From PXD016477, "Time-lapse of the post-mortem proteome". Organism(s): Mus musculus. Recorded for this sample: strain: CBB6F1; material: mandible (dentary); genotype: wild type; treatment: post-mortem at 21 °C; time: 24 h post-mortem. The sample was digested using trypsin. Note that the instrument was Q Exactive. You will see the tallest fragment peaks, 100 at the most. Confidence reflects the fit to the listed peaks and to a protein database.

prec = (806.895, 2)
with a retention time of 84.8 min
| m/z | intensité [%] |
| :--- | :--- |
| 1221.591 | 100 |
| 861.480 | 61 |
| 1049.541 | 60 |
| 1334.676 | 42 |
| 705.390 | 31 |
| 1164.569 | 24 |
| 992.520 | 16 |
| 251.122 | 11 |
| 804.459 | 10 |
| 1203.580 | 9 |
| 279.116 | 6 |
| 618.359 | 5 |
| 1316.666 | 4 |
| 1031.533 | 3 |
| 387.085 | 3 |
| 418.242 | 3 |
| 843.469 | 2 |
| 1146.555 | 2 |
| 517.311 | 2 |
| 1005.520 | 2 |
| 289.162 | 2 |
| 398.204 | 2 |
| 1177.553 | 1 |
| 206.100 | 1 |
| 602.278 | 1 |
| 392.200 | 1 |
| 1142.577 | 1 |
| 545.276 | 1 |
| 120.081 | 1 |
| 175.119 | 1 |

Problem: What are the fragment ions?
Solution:
120.08 F immonium
175.12 y1
251.12 a2
279.12 b2
392.20 b3
418.24 y4
517.31 y5
618.36 y6
705.39 y7
804.46 y8
843.47 y9-H2O
861.48 y9
992.52 y10
1031.53 y11-H2O
1049.54 y11
1146.56 y12-H2O
1164.57 y12
1203.58 y13-H2O
1221.59 y13
1316.67 y14-H2O
1334.68 y14

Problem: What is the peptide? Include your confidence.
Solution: MFLGDGMGVSTVTAAR [99%]

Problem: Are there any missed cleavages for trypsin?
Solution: None were missed.

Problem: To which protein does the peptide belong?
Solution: Alkaline phosphatase, tissue-nonspecific isozyme (Alpl, P09242), residues 56 to 71 (not unique: other genes encoding it, 1).

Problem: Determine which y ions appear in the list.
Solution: y1, y4, y5, y6, y7, y8, y9, y10, y11, y12, y13 and y14.